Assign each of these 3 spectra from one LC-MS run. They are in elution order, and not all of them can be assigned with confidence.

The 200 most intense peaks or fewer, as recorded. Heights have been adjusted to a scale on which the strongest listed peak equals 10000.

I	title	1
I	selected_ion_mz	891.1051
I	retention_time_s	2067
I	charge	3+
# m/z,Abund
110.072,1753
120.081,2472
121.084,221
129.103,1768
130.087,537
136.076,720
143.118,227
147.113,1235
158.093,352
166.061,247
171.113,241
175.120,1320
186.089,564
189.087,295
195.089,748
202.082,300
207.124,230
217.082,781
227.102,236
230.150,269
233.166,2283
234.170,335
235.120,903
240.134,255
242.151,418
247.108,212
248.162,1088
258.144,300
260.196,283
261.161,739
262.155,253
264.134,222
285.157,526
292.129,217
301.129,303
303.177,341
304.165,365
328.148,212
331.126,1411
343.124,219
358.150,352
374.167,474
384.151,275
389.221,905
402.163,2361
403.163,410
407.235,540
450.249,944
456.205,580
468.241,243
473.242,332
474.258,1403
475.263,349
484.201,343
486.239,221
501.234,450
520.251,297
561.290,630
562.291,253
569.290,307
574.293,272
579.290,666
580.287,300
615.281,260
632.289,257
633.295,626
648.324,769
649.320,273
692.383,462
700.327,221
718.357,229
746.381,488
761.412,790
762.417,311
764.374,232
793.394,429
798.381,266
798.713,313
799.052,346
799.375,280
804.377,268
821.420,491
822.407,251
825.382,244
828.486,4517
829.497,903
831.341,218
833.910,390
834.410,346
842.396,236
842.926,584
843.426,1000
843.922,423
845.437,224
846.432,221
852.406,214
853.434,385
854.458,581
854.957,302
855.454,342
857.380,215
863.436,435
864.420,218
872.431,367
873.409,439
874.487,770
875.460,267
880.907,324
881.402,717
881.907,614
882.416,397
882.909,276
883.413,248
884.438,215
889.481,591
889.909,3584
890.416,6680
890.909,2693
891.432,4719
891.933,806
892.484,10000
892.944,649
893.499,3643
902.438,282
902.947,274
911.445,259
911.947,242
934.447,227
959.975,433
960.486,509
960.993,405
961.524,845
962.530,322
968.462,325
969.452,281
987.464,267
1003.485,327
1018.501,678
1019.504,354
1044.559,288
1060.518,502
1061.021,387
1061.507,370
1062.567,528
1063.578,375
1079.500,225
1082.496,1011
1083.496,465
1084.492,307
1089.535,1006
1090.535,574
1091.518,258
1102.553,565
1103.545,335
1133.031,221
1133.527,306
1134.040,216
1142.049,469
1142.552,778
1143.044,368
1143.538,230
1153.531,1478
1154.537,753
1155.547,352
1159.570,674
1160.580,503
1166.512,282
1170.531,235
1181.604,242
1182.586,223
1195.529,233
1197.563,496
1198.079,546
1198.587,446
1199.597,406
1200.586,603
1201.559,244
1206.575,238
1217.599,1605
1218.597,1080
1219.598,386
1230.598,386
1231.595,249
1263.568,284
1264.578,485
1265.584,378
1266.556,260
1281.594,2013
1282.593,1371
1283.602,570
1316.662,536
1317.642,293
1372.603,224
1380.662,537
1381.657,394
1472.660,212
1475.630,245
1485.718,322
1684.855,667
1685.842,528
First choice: FLQYN(deam)SPHPTVADHTSILSSPETK isolated at M+1 (0.65); alternatively FLQYNSPHPTVADHTSILSSPETK isolated at M+2 (0.25)
A deamidated peptide is hard to tell from a heavier isotope of the unmodified one.
Annotated peaks (top candidate):
Imm-F: 120.081
a2: 233.166
y1-H2O: 129.103
Imm-H: 110.072
y4: 474.258
y1: 147.113
y2: 248.162
b3: 389.221
y9: 961.524
y7: 761.412
y8: 874.487
y6: 648.324
b2: 261.161
Imm-Y: 136.076
y5: 561.290
y1-NH3: 130.087
y10: 1062.567
y10 isotope: 1063.578
y4 isotope: 475.263
a2 isotope: 234.170
b18-NH3++: 1003.485
y9 isotope: 962.530
y7 isotope: 762.417
y21-NH3++ isotope: 1133.527
y10-H2O: 1044.559
y2-H2O: 230.150
y5 isotope: 562.291
Imm-F isotope: 121.084
y21-NH3++: 1133.031

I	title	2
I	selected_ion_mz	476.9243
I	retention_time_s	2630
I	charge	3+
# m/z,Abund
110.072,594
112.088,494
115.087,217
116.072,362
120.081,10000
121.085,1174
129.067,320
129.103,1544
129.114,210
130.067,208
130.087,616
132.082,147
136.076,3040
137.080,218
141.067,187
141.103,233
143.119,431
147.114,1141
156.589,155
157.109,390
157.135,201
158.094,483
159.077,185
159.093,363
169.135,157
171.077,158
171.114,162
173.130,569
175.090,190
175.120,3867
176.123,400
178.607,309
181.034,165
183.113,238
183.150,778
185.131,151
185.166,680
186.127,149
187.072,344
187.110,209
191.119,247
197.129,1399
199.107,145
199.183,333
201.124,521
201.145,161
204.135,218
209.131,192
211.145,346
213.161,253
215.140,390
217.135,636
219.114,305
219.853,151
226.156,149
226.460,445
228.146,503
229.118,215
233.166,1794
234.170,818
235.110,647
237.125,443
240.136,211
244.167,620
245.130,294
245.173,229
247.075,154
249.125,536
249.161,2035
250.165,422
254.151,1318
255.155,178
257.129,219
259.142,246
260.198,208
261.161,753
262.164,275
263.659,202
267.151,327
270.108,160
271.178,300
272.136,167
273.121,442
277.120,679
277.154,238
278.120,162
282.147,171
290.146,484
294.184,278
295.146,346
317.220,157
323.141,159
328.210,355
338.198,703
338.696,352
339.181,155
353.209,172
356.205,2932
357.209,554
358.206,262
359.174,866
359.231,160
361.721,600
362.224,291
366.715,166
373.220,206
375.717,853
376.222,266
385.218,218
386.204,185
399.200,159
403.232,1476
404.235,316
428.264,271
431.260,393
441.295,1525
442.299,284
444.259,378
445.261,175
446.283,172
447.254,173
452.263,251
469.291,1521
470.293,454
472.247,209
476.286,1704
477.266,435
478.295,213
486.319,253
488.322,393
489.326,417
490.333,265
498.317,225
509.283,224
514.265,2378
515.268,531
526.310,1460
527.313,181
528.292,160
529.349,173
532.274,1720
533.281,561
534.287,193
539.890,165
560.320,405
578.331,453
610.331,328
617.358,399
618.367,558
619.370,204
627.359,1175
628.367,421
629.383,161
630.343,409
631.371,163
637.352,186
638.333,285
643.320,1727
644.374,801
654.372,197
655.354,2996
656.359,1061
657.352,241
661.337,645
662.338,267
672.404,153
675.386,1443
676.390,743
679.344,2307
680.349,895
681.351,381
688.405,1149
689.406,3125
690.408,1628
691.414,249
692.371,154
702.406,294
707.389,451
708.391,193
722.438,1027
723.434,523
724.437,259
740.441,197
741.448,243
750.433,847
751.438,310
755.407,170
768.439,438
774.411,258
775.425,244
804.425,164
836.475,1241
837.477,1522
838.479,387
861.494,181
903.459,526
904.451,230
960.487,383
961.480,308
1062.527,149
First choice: RAQLGEIFE(-h2o)LDR (0.35)
Annotated peaks:
Imm-F: 120.081
y1: 175.120
b6: 655.354
b3: 356.205
y4: 514.265
internal-IF-CO: 233.166
y5-H2O: 643.320
a4: 441.295
b4: 469.291
y3: 403.232
b5: 526.310
a6: 627.359
Imm-F isotope: 121.085
b6 isotope: 656.359
b7-H2O++: 375.717
b7-H2O: 750.433
internal-IF: 261.161
b3-H2O: 338.198
y5: 661.337
b3 isotope: 357.209
y4-NH3++: 249.125
y4 isotope: 515.268
y7: 903.459
internal-LD-CO: 201.124
b2: 228.146
Imm-R-NH3: 112.088
y2: 290.146
y1-NH3: 158.094
b4 isotope: 470.293
y2-NH3: 273.121
b7: 768.439
internal-LG-CO: 143.119
a6 isotope: 628.367
y1 isotope: 176.123
y1-H2O: 157.109
y8: 960.487
a3: 328.210
internal-GE: 187.072
y3 isotope: 404.235
b7-H2O isotope: 751.438
b3++: 178.607
b6-NH3: 638.333
a4 isotope: 442.299
internal-IF isotope: 262.164
y5 isotope: 662.338
b7-H2O++ isotope: 376.222
y6: 774.411
b4-NH3: 452.263
a5: 498.317
b5-NH3: 509.283
y3-H2O: 385.218
internal-LD: 229.118
a1: 129.114
b5++: 263.659
a7: 740.441
internal-GE-CO: 159.077
y3-NH3: 386.204
b5 isotope: 527.313
y2-H2O: 272.136
internal-LG: 171.114
b3-NH3: 339.181

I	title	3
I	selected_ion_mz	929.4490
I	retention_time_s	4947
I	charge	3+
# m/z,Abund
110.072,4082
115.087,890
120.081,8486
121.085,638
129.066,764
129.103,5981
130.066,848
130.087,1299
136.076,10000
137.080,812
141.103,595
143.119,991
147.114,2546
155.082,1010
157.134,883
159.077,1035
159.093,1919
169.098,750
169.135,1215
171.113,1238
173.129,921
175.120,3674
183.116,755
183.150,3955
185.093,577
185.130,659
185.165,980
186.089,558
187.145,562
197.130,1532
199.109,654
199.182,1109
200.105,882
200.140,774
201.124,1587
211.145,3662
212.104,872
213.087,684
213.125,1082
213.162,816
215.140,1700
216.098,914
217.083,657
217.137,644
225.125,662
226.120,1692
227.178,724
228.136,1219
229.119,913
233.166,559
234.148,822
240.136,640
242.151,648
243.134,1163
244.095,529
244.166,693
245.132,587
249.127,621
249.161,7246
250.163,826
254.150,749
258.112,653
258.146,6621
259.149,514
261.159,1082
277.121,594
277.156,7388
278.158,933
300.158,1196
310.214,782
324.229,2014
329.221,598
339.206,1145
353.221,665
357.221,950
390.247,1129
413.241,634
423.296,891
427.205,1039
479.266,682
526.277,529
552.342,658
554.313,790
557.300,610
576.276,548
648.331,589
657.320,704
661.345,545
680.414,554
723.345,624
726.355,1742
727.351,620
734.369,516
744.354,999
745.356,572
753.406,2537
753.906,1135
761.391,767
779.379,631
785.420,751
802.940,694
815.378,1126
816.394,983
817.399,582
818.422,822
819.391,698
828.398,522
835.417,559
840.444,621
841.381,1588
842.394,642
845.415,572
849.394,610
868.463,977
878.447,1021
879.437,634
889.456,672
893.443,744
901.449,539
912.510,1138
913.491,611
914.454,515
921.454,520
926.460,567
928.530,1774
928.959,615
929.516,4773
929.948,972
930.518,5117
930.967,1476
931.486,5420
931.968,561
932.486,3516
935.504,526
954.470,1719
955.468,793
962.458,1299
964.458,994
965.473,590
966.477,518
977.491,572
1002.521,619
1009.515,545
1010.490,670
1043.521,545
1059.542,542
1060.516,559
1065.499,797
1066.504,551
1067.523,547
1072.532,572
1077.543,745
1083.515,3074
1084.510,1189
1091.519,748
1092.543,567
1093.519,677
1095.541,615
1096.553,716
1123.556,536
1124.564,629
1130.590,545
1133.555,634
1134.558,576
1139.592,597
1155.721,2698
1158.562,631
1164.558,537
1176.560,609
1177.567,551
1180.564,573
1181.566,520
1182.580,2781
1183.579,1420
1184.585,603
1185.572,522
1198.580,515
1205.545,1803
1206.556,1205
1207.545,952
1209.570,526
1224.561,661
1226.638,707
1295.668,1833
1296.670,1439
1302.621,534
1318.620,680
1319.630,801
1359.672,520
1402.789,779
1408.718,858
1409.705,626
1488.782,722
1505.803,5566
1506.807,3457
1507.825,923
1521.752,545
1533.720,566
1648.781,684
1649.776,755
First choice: YLLYVDGSLLDSQ(deam)INEFASMVHDR (0.85)
Modifications: deamidation on Q13; Chemical formula: C124H188N30O41S; Backbone bonds with an ion: 13 of 23
Annotated peaks:
Imm-Y: 136.076
Imm-F: 120.081
b2: 277.156
a2: 249.161
internal-GSL: 258.146
Imm-H: 110.072
y1: 175.120
y10: 1205.545
y8: 962.458
y10 isotope: 1206.556
b3: 390.247
y7: 815.378
y3: 427.205
y6: 744.354
b2 isotope: 278.158
a2 isotope: 250.163
Imm-Y isotope: 137.080
y11 isotope: 1319.630
y9: 1091.519
b8-H2O: 893.443
y5: 657.320
y11: 1318.620
y18++: 1010.490
internal-GSL-H2O: 240.136
Imm-F isotope: 121.085
y6 isotope: 745.356
y4: 526.277
internal-GSL isotope: 259.149

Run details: The peptides result from digestion with trypsin. These are HCD spectra.